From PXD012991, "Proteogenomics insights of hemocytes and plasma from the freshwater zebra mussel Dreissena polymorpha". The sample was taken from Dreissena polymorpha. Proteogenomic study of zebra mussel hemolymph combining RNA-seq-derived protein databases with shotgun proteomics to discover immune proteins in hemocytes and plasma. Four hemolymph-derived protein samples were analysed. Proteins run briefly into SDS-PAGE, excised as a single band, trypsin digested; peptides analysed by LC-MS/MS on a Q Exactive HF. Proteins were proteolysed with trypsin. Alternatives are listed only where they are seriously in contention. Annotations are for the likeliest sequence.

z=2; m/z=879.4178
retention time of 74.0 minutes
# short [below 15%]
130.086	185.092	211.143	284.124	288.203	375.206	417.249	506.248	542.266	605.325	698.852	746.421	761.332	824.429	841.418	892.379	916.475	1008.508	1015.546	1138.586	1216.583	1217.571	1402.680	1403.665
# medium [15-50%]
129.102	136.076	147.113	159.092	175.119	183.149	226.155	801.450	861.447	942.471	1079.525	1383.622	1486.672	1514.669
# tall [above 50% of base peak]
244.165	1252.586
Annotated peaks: y1 at 147.11, y2 at 244.17, y3 at 375.21, y4 at 506.25, b6 at 746.42, b7 at 861.45, b8 at 1008.51, b10 at 1252.59, b11 at 1383.62, b12 at 1514.67, y1-H2O at 129.10, y1-NH3 at 130.09, y2-H2O at 226.16, a12 at 1486.67
Proposed peptide: RVFITEDFEDMMPK
Reliability: 99%
Runners-up: -
Mods: none
Calculated mass: 1756.8164 Da
Intensity explained: 56%
Cleavages seen: 7 of 13
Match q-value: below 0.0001
Source protein: Histidine kinase/HSP90-like ATPase domain-containing protein (DPMN_005153, A0A9D4MS56)
Protein positions: 416-429
Protein's organism: Dreissena polymorpha